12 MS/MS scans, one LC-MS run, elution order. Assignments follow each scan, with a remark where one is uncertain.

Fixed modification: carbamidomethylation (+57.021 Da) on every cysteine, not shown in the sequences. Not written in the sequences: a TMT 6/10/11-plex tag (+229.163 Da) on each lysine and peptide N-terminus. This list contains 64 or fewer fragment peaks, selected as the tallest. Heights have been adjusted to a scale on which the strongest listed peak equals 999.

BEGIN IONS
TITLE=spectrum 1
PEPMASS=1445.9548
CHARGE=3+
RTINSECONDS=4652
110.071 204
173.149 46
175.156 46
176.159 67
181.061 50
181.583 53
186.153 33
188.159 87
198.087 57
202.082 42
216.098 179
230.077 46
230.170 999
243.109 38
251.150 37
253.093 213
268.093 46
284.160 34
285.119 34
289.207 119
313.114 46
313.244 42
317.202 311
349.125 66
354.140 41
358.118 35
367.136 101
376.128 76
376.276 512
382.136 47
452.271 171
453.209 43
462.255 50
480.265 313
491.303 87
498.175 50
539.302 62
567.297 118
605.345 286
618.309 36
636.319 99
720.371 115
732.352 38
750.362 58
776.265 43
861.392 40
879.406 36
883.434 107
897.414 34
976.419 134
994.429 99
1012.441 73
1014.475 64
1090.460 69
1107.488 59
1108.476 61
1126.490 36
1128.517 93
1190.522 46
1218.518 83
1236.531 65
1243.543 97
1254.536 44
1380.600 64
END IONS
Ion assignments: 230.170 -> whole tag | 376.276 -> y(1) | 480.265 -> b(2) | 317.202 -> b(1) | 605.345 -> y(3) | 253.093 -> internal HD | 110.071 -> immonium H | 216.098 -> internal SQ | 452.271 -> a(2) | 289.207 -> a(1) | 567.297 -> b(3) | 720.371 -> y(4) | 883.434 -> y(5) | 367.136 -> internal HDN | 636.319 -> b(4)-H2O | 994.429 -> b(7)-H2O | 1243.543 -> y(8) | 1128.517 -> y(7) | 491.303 -> y(2) | 376.128 -> internal QCS | 1012.441 -> b(7) | 1236.531 -> b(9)-H2O | 1380.600 -> y(9) | 1014.475 -> y(6) | 539.302 -> a(3) | 1108.476 -> b(8)-H2O | 750.362 -> b(5)-H2O | 198.087 -> internal SQ-H2O | 498.175 -> internal HDNM | 462.255 -> b(2)-H2O | 230.077 -> internal DN | 1254.536 -> b(9) | 453.209 -> internal SIHD | 202.082 -> internal SN | 243.109 -> internal NQ | 251.150 -> internal IH | 879.406 -> b(6)-H2O | 1126.490 -> b(8) | 358.118 -> internal QCS-H2O | 897.414 -> b(6)
Peptide candidates:
- SYSSNEDNQIS[+79.9663]QCSQNSSTNTLSIHDNMYDNDK selected as M+1 (prob. 20%)
- SYSSNEDNQISQCSQNSSTNTLS[+79.9663]IHDNMYDNDK selected as M+1 (prob. 15%)
- SYSSNEDNQISQCS[+79.9663]QNSSTNTLSIHDNMYDNDK selected as M+1 (prob. 15%)
- SYSSNEDNQISQCSQNSS[+79.9663]TNTLSIHDNMYDNDK selected as M+1 (prob. 15%)
The peaks do not settle the modification site.

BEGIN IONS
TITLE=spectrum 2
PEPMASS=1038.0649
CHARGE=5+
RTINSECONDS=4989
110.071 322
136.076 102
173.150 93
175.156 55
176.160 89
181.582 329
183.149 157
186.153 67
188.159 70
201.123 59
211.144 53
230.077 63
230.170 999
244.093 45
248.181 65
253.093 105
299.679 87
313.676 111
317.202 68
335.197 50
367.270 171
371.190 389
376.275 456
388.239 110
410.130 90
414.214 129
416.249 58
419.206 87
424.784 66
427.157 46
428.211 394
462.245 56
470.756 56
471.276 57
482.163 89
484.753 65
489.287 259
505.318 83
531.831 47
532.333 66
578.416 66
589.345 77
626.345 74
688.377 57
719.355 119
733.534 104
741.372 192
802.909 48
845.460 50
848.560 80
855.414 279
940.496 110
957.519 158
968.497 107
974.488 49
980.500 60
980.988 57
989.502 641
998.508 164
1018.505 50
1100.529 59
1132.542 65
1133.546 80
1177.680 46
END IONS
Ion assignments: 230.170 -> whole tag | 376.275 -> y(1) | 428.211 -> b(6)²⁺ | 371.190 -> b(5)²⁺ | 110.071 -> immonium H | 855.414 -> b(6) | 489.287 -> b(3) | 741.372 -> b(5) | 367.270 -> y(2)²⁺ | 183.149 -> internal IP-CO | 313.676 -> b(4)²⁺ | 388.239 -> b(2) | 968.497 -> b(7) | 253.093 -> internal HD | 733.534 -> y(2) | 136.076 -> immonium Y | 482.163 -> internal HDND | 419.206 -> b(6)-H2O²⁺ | 848.560 -> y(3) | 589.345 -> y(6)²⁺ | 626.345 -> b(4) | 317.202 -> b(1) | 424.784 -> y(3)²⁺ | 532.333 -> y(5)²⁺ M+1 | 484.753 -> b(7)²⁺ | 230.077 -> internal DN | 471.276 -> b(3)-H2O | 211.144 -> internal IP | 531.831 -> y(5)²⁺ | 1177.680 -> y(6) | 244.093 -> internal DQ
Peptide candidates:
- SATHDNIPIQS[+79.9663]NDQENYDIDDDIHDNDINDM[+15.9949]DDVDDKK selected as M+1 (prob. 65%)
- SATHDNIPIQSNDQENY[+79.9663]DIDDDIHDNDINDM[+15.9949]DDVDDKK selected as M+1 (prob. 10%)
The peaks do not settle the modification site.

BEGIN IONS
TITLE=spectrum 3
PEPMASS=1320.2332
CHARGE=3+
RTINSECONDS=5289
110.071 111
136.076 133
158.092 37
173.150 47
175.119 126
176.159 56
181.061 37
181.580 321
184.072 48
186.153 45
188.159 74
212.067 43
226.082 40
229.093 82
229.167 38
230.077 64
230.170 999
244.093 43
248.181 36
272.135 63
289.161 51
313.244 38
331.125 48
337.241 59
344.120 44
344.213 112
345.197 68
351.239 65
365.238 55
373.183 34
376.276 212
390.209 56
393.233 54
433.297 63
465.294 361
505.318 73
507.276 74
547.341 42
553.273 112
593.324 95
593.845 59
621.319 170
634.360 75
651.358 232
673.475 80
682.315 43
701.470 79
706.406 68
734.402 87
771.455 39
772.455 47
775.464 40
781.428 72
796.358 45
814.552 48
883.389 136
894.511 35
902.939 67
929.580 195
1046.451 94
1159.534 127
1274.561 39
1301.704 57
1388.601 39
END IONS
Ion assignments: 230.170 -> whole tag | 465.294 -> b(4)²⁺ | 651.358 -> b(7)²⁺ | 929.580 -> b(4) | 883.389 -> y(7) | 136.076 -> immonium Y | 1159.534 -> y(9) | 175.119 -> y(1) | 553.273 -> y(4) | 344.213 -> b(1) | 1046.451 -> y(8) | 229.093 -> internal NN | 673.475 -> a(2) | 701.470 -> b(2) | 902.939 -> b(12)-H3PO4²⁺ | 351.239 -> b(2)²⁺ | 230.077 -> internal ND | 272.135 -> y(2)-NH3 | 593.845 -> b(6)²⁺ | 1301.704 -> b(7) | 390.209 -> y(3) | 289.161 -> y(2) | 331.125 -> internal SNE | 814.552 -> b(3) | 796.358 -> y(6) | 344.120 -> internal NND | 244.093 -> internal DQ | 682.315 -> y(5) | 1274.561 -> y(10) | 1388.601 -> y(11) | 158.092 -> y(1)-NH3 | 373.183 -> y(3)-NH3
Peptide candidates:
- NKIDQEDSTMS[+79.9663]DEYNM[+15.9949]NNDLYSNEYTNR selected as M+1 (prob. 75%)
- NKIDQEDSTM[+15.9949]SDEY[+79.9663]NMNNDLYSNEYTNR selected as M+1 (prob. 10%)
- NKIDQEDSTM[+15.9949]S[+79.9663]DEYNMNNDLYSNEYTNR selected as M+1 (prob. 5%)
The peaks do not settle the modification site.

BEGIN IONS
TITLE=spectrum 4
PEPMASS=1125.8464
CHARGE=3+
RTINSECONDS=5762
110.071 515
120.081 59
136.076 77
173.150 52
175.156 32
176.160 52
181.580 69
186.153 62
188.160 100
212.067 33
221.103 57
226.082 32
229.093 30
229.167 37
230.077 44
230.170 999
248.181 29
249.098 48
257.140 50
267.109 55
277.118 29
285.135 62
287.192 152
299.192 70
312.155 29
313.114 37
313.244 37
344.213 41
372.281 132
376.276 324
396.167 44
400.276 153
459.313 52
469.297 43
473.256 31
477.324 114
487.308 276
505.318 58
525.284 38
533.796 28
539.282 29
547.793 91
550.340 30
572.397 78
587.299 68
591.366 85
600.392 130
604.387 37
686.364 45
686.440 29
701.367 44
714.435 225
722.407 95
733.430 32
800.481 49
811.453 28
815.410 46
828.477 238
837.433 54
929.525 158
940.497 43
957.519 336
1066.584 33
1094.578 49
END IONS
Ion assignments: 230.170 -> whole tag | 110.071 -> immonium H | 957.519 -> b(7) | 376.276 -> y(1) | 487.308 -> b(3) | 828.477 -> b(6) | 714.435 -> b(5) | 929.525 -> a(7) | 400.276 -> b(2) | 287.192 -> b(1) | 372.281 -> a(2) | 600.392 -> b(4) | 477.324 -> y(2) | 722.407 -> y(4) | 547.793 -> b(8)²⁺ | 591.366 -> y(3) | 572.397 -> a(4) | 285.135 -> internal HF | 120.081 -> immonium F | 267.109 -> internal EH | 837.433 -> y(5) | 459.313 -> a(3) | 257.140 -> internal HF-CO | 800.481 -> a(6) | 1094.578 -> b(8) | 249.098 -> internal EH-H2O | 230.077 -> internal ND | 940.497 -> b(7)-NH3 | 469.297 -> b(3)-H2O | 1066.584 -> a(8) | 229.093 -> internal NN | 686.440 -> a(5) | 277.118 -> internal FE | 539.282 -> b(8)-NH3²⁺ | 811.453 -> b(6)-NH3
Peptide candidates:
- GISLNNEHFENDTNDVLNS[+79.9663]DDMNTK selected as M+1 (prob. 80%)
- GISLNNEHFENDT[+79.9663]NDVLNSDDMNTK selected as M+1 (prob. 15%)
The peaks do not settle the modification site.

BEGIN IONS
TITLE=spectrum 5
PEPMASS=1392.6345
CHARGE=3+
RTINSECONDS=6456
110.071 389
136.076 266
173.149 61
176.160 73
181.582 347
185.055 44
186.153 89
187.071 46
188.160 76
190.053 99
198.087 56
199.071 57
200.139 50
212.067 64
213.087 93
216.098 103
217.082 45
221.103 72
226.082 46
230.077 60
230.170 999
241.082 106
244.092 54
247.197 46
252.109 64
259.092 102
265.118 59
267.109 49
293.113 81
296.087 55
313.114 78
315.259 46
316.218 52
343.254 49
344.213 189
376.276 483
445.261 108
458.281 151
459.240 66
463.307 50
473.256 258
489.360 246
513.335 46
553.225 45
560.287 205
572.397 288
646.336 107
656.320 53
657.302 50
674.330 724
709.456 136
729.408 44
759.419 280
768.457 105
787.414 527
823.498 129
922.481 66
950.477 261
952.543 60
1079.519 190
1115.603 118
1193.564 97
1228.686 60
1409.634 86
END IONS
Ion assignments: 230.170 -> whole tag | 674.330 -> b(4) | 787.414 -> b(5) | 376.276 -> y(1) | 110.071 -> immonium H | 572.397 -> y(3)-CH4SO | 759.419 -> a(5) | 136.076 -> immonium Y | 950.477 -> b(6) | 473.256 -> b(2) | 489.360 -> y(2) | 560.287 -> b(3) | 1079.519 -> b(7) | 344.213 -> b(1) | 709.456 -> y(4)-CH4SO | 823.498 -> y(5)-CH4SO | 445.261 -> a(2) | 646.336 -> a(4) | 241.082 -> internal EE-H2O | 216.098 -> internal NT | 259.092 -> internal EE | 1193.564 -> b(8) | 1409.634 -> b(10) | 293.113 -> internal YE | 922.481 -> a(6) | 252.109 -> internal NH | 952.543 -> y(6)-CH4SO | 230.077 -> internal DN | 265.118 -> internal YE-CO | 199.071 -> internal ES-H2O | 198.087 -> internal NT-H2O | 244.092 -> internal EN | 656.320 -> b(4)-H2O | 316.218 -> a(1) | 657.302 -> b(4)-NH3 | 187.071 -> internal EG | 226.082 -> internal EN-H2O | 217.082 -> internal ES
Peptide candidates:
- NESNIYENTDNTLSGISNEGEEYIY[+79.9663]ENHM[+15.9949]LK selected as M+1 (prob. 45%)
- NESNIYENTDNTLSGISNEGEEY[+79.9663]IYENHM[+15.9949]LK selected as M+1 (prob. 15%)
- NESNIYENTDNTLS[+79.9663]GISNEGEEYIYENHM[+15.9949]LK selected as M+1 (prob. 10%)
- NESNIYENTDNTLSGIS[+79.9663]NEGEEYIYENHM[+15.9949]LK selected as M+1 (prob. 10%)
The peaks do not settle the modification site.

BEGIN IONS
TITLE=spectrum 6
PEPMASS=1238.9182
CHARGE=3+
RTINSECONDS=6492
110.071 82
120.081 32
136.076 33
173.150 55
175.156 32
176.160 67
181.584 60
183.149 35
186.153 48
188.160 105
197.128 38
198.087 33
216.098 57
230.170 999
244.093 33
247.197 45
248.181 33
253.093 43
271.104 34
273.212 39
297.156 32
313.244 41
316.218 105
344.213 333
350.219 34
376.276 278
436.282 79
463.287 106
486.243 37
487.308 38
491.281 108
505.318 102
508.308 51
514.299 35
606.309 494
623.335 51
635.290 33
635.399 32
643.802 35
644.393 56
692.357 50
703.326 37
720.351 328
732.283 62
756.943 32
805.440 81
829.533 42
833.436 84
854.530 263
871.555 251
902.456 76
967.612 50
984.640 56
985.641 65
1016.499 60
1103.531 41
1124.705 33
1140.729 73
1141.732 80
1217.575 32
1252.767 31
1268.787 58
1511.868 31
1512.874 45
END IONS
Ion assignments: 230.170 -> whole tag | 606.309 -> b(3) | 344.213 -> b(1) | 720.351 -> b(4) | 376.276 -> y(1) | 854.530 -> y(5)-NH3 | 871.555 -> y(5) | 491.281 -> b(2) | 463.287 -> a(2) | 316.218 -> a(1) | 505.318 -> y(2) | 833.436 -> b(5) | 805.440 -> a(5) | 1141.732 -> y(8) M+1 | 436.282 -> y(5)²⁺ | 902.456 -> b(6)-H3PO4 | 1140.729 -> y(8) | 985.641 -> y(6) M+1 | 1016.499 -> b(7)-H3PO4 | 1268.787 -> y(9) | 216.098 -> internal TN | 984.640 -> y(6) | 644.393 -> y(3)-NH3 | 967.612 -> y(6)-NH3 | 692.357 -> a(4) | 1512.874 -> y(11) M+1 | 1103.531 -> b(8)-H3PO4 | 487.308 -> y(2)-H2O | 703.326 -> b(4)-NH3 | 198.087 -> internal TN-H2O | 244.093 -> internal NE | 120.081 -> immonium F | 1217.575 -> b(9)-H3PO4 | 1511.868 -> y(11)
Peptide candidates:
- NFDNLS[+79.9663]NSNS[+79.9663]QITEM[+15.9949]TNEQGVIPLREK selected as M+2 (prob. 40%)
- NFDNLS[+79.9663]NSNSQIT[+79.9663]EM[+15.9949]TNEQGVIPLREK selected as M+2 (prob. 20%)
- NFDNLS[+79.9663]NSNSQITEM[+15.9949]T[+79.9663]NEQGVIPLREK selected as M+2 (prob. 20%)
- NFDNLSNS[+79.9663]NS[+79.9663]QITEM[+15.9949]TNEQGVIPLREK selected as M+2 (prob. 5%)
The peaks do not settle the modification site.

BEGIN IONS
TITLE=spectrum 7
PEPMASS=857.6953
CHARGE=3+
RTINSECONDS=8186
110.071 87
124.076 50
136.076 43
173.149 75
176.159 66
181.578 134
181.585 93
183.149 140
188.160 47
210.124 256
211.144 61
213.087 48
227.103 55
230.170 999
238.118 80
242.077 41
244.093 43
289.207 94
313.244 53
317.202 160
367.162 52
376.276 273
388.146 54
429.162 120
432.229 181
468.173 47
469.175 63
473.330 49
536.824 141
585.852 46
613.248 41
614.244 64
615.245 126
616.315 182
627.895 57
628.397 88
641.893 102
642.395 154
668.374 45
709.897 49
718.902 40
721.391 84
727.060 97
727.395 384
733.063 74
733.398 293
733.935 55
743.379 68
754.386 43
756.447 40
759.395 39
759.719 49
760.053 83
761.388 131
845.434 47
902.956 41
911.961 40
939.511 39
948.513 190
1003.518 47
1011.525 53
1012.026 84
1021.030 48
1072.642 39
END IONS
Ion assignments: 230.170 -> whole tag | 733.398 -> a(5) | 376.276 -> y(1) | 432.229 -> b(2) | 317.202 -> b(1) | 761.388 -> b(5) | 289.207 -> a(1) | 743.379 -> b(5)-H2O
Peptide candidates:
- SDLTDFS[+79.9663]KS[+79.9663]S[+79.9663]S[+79.9663]FDK (prob. 45%)

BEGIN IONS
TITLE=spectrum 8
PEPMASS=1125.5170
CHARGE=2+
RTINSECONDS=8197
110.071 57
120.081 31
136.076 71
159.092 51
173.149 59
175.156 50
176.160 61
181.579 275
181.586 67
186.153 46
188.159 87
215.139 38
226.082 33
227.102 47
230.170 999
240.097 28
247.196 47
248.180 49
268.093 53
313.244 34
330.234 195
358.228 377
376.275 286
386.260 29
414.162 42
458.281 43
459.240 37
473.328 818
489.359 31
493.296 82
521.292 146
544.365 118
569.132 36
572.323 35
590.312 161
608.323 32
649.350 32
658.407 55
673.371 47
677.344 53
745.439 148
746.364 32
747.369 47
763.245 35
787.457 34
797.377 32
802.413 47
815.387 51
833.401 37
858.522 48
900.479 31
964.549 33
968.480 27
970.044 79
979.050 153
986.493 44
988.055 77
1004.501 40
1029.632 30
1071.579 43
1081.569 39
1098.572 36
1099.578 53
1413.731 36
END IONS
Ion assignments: 230.170 -> whole tag | 473.328 -> y(2) | 358.228 -> b(1) | 376.275 -> y(1) | 330.234 -> a(1) | 590.312 -> b(3)-H2O | 745.439 -> y(5) | 521.292 -> b(2) | 544.365 -> y(3) | 493.296 -> a(2) | 136.076 -> immonium Y | 658.407 -> y(4) | 677.344 -> b(4)-H3PO4 | 858.522 -> y(6) | 608.323 -> b(3)
Peptide candidates:
- QYSS[+79.9663]S[+79.9663]S[+79.9663]LGIISNAPK (prob. 75%)
- QYS[+79.9663]SS[+79.9663]S[+79.9663]LGIISNAPK (prob. 10%)
The peaks do not settle the modification site.

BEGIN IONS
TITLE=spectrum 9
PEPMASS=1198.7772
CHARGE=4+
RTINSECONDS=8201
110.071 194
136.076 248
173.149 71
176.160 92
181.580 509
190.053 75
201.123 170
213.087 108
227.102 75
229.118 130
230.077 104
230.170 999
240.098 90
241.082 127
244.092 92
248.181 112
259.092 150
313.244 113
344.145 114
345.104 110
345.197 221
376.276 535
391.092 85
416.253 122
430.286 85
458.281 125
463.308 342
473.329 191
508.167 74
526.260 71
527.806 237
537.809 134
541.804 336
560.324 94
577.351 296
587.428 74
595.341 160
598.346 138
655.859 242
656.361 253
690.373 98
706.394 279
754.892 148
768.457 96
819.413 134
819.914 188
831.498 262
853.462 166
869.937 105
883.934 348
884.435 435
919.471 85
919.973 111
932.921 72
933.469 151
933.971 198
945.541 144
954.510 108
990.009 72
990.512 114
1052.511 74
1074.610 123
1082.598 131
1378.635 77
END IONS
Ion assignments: 230.170 -> whole tag | 376.276 -> y(1) | 884.435 -> b(11)-H3PO4²⁺ M+1 | 883.934 -> b(11)-H3PO4²⁺ | 463.308 -> y(2) | 541.804 -> b(5)²⁺ | 577.351 -> y(3) | 706.394 -> y(4) | 831.498 -> b(3) | 656.361 -> b(7)²⁺ M+1 | 136.076 -> immonium Y | 655.859 -> b(7)²⁺ | 933.971 -> b(12)-H3PO4²⁺ M+1 | 110.071 -> immonium H | 819.914 -> b(10)-H3PO4²⁺ M+1 | 201.123 -> internal ID-CO | 853.462 -> y(5) | 933.469 -> b(12)-H3PO4²⁺ | 259.092 -> internal EE | 754.892 -> b(9)-H3PO4²⁺ | 945.541 -> b(4) | 598.346 -> b(6)²⁺ | 819.413 -> b(10)-H3PO4²⁺ | 1082.598 -> b(5) | 229.118 -> internal ID | 241.082 -> internal EE-H2O | 416.253 -> b(3)²⁺ | 990.512 -> b(13)-H3PO4²⁺ M+1 | 344.145 -> internal DDI | 345.104 -> internal NDD | 954.510 -> y(6) | 230.077 -> internal DN | 690.373 -> b(8)-H3PO4²⁺ | 560.324 -> y(3)-NH3 | 244.092 -> internal DQ | 587.428 -> b(1) | 508.167 -> internal YNDD | 1052.511 -> y(7)-NH3 | 990.009 -> b(13)-H3PO4²⁺ | 932.921 -> b(11)²⁺
Peptide candidates:
- KEDNHIDS[+79.9663]EEEVLYNDDIDLEEDQES[+79.9663]DTFENSK selected as M+1 (prob. 60%)
- KEDNHIDS[+79.9663]EEEVLY[+79.9663]NDDIDLEEDQESDTFENSK selected as M+1 (prob. 40%)
The peaks do not settle the modification site.

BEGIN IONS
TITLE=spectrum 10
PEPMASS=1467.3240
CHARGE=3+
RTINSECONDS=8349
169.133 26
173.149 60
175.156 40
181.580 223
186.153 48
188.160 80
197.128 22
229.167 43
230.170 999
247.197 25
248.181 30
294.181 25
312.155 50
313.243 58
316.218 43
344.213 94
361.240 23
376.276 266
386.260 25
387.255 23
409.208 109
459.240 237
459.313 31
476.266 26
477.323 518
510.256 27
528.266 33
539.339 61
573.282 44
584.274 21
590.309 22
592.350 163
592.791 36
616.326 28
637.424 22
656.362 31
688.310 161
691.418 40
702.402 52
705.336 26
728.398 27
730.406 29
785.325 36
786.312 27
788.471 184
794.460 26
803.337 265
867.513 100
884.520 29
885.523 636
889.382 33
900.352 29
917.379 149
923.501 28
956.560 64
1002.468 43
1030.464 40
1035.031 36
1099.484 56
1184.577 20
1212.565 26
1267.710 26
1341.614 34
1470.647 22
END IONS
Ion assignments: 230.170 -> whole tag | 885.523 -> y(6) | 477.323 -> y(2) | 376.276 -> y(1) | 803.337 -> b(5) | 459.240 -> b(2) | 788.471 -> y(5) | 592.350 -> y(3) | 688.310 -> b(4) | 917.379 -> b(6) | 409.208 -> internal PPVD | 867.513 -> y(6)-H2O | 344.213 -> b(1) | 956.560 -> y(7) | 1099.484 -> b(8)-H3PO4 | 312.155 -> internal PVD | 573.282 -> b(3) | 316.218 -> a(1) | 1002.468 -> a(7) | 1030.464 -> b(7) | 691.418 -> y(4) | 1035.031 -> b(14)-H3PO4²⁺ | 785.325 -> b(5)-H2O | 1341.614 -> b(10)-H3PO4 | 889.382 -> a(6) | 459.313 -> y(2)-H2O | 900.352 -> b(6)-NH3 | 786.312 -> b(5)-NH3 | 510.256 -> internal PPVDT | 1212.565 -> b(9)-H3PO4 | 169.133 -> internal PV-CO | 1267.710 -> y(10)-H3PO4 | 294.181 -> internal PPV | 1470.647 -> b(11)-H3PO4 | 197.128 -> internal PV
Peptide candidates:
- NDNDDNIS[+79.9663]LEELQKIDS[+79.9663]DENDES[+79.9663]LAPPVDTK (prob. 98%)

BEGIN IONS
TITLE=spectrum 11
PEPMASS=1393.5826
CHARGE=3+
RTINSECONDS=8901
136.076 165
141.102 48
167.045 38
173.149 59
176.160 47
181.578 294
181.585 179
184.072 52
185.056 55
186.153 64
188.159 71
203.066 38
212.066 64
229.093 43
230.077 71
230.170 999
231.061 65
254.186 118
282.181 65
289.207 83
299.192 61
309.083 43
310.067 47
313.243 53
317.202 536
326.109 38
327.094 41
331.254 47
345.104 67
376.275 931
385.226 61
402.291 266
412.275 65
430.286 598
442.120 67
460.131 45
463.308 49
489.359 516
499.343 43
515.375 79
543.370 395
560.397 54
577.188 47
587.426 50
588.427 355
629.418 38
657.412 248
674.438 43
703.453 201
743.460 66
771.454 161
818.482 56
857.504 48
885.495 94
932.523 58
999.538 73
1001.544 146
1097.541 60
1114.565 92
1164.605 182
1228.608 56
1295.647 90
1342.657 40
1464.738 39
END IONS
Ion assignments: 230.170 -> whole tag | 376.275 -> y(1) | 430.286 -> b(2) | 317.202 -> b(1) | 489.359 -> y(2) | 543.370 -> b(3) | 588.427 -> y(3) | 402.291 -> a(2) | 657.412 -> b(4) | 703.453 -> y(4) | 1164.605 -> y(8)-H3PO4 | 136.076 -> immonium Y | 771.454 -> b(5) | 1001.544 -> y(7)-H3PO4 | 885.495 -> b(6) | 1114.565 -> b(8) | 1295.647 -> y(9)-H3PO4 | 289.207 -> a(1) | 515.375 -> a(3) | 999.538 -> b(7) | 230.077 -> internal ND | 345.104 -> internal DDN | 743.460 -> a(5) | 231.061 -> internal DD | 412.275 -> b(2)-H2O | 1097.541 -> b(8)-NH3 | 932.523 -> y(6) | 818.482 -> y(5) | 1228.608 -> b(9) | 857.504 -> a(6) | 460.131 -> internal DDDN | 229.093 -> internal NN | 1342.657 -> b(10) | 629.418 -> a(4) | 203.066 -> internal DD-CO
Peptide candidates:
- SIINNNNDNNNEDDDDNDMLS[+79.9663]VMYS[+79.9663]NDDVIK selected as M+1 (prob. 99%)

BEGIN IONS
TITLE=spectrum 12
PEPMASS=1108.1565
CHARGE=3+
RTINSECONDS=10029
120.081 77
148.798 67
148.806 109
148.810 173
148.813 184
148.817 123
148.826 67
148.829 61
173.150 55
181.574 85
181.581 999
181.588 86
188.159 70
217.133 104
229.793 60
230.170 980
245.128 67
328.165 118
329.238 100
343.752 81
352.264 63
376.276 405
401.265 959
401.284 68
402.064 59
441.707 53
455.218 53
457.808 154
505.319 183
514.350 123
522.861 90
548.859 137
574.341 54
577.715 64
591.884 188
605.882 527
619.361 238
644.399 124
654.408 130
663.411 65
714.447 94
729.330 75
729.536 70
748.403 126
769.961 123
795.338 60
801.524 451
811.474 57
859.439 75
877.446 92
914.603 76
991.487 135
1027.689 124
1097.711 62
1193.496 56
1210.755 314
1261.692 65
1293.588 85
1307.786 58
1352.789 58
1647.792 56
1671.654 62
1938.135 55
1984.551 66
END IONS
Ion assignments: 230.170 -> whole tag | 401.265 -> b(3)²⁺ | 605.882 -> b(7)-H3PO4²⁺ | 801.524 -> b(3) | 376.276 -> y(1) | 1210.755 -> b(7)-H3PO4 | 619.361 -> y(3) | 505.319 -> y(2) | 457.808 -> b(4)²⁺ | 548.859 -> b(6)-H3PO4²⁺ | 991.487 -> y(6) | 654.408 -> b(8)-H3PO4²⁺ | 748.403 -> y(4) | 1027.689 -> b(5) | 514.350 -> b(5)²⁺ | 217.133 -> internal PF-CO | 329.238 -> b(1) | 877.446 -> y(5) | 343.752 -> b(2)²⁺ | 120.081 -> immonium F | 914.603 -> b(4) | 859.439 -> y(5)-H2O | 245.128 -> internal PF
Peptide candidates:
- VKDILS[+79.9663]NPFTT[+79.9663]S[+79.9663]S[+79.9663]YNEENEK (prob. 15%)
- VKDILS[+79.9663]NPFT[+79.9663]TS[+79.9663]S[+79.9663]YNEENEK (prob. 15%)
- VKDILS[+79.9663]NPFT[+79.9663]T[+79.9663]S[+79.9663]SYNEENEK (prob. 10%)
- VKDILS[+79.9663]NPFTTS[+79.9663]S[+79.9663]Y[+79.9663]NEENEK (prob. 10%)
The peaks do not settle the modification site.

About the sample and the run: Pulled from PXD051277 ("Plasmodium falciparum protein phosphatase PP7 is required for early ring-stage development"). The biological material was derived from Plasmodium falciparum 3D7. Recorded for this sample: strain: 3D7 DiCre PP7-HA:loxP; material: schizonts (saponin-lysed parasite pellet); medium: RPMI 1640 with Albumax II in human erythrocytes; extract: SMOAC phosphopeptide enrichment, basic reversed-phase fractionation; tmt channels: vehicle (DMSO) vs rapamycin-induced PP7 disruption, 5 each; fraction: fraction 4. Proteolysis was carried out with trypsin. How were the spectra acquired? On Orbitrap Eclipse, using HCD.